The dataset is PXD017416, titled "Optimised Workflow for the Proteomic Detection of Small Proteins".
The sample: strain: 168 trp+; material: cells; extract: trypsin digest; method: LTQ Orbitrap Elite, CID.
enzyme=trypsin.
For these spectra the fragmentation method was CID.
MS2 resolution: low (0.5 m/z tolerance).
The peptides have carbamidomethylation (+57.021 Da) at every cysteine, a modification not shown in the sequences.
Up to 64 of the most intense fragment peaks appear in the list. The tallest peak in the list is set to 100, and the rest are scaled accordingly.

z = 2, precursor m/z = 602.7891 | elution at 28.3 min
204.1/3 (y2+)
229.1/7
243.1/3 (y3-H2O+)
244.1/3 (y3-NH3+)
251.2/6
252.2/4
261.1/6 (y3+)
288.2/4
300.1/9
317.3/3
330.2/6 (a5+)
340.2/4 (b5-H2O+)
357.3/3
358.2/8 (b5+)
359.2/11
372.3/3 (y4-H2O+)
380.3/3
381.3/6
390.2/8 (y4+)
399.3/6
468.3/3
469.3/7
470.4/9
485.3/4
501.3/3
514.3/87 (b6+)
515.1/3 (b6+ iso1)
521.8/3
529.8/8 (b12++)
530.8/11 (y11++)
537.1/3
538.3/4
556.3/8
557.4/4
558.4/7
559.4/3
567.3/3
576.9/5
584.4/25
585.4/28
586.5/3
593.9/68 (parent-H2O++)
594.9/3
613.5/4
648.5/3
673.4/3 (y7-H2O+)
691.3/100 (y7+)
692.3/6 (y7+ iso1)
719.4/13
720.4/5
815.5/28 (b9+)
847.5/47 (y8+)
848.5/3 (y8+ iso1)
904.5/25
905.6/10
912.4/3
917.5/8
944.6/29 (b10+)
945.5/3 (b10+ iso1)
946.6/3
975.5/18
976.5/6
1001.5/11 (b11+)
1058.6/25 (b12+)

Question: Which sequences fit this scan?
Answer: SGGGVRPGFEGGQ - secure, 99%

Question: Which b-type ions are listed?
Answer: b5, b6, b9, b10, b11 and b12.

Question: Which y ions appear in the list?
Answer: y2, y3, y4, y7, y8 and y11.

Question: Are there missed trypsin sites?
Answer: No.

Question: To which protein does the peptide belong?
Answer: Large ribosomal subunit protein uL15 (rplO, P19946), residues 42 to 54.